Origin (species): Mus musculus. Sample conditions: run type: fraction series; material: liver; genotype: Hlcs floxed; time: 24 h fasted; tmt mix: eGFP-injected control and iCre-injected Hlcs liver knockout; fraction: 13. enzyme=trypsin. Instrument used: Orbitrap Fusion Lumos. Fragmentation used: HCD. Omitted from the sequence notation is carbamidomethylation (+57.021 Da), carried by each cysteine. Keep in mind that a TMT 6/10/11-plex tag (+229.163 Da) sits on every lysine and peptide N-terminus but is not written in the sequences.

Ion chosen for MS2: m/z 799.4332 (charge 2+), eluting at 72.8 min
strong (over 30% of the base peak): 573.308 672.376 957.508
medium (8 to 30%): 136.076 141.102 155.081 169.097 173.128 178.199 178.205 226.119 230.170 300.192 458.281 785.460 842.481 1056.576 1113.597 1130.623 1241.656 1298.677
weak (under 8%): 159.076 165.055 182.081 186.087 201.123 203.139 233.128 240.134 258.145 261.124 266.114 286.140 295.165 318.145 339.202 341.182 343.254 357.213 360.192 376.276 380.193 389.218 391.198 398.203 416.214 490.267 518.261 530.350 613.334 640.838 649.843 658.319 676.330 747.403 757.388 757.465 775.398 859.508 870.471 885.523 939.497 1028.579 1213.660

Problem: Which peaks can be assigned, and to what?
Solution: 203.139 y2, 300.192 y3, 357.213 y4, 343.254 b1, 458.281 b2, 573.308 b3, 672.376 b4, 785.460 b5, 842.481 b6, 957.508 b7, 1056.576 b8, 1113.597 b9, 1241.656 b10, 1298.677 b11, 339.202 y4-H2O, 939.497 b7-H2O, 757.465 a5, 1028.579 a8, 1213.660 a10, 141.102 int(PA-CO), 155.081 int(GP), 169.097 int(PA), 186.087 int(GQ), 226.119 int(GPA), 286.140 int(LGD), 230.170 cleaved tag

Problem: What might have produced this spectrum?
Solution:
- LDDVLGDVGQGPAL [0.99]

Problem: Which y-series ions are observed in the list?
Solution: y2, y3 and y4.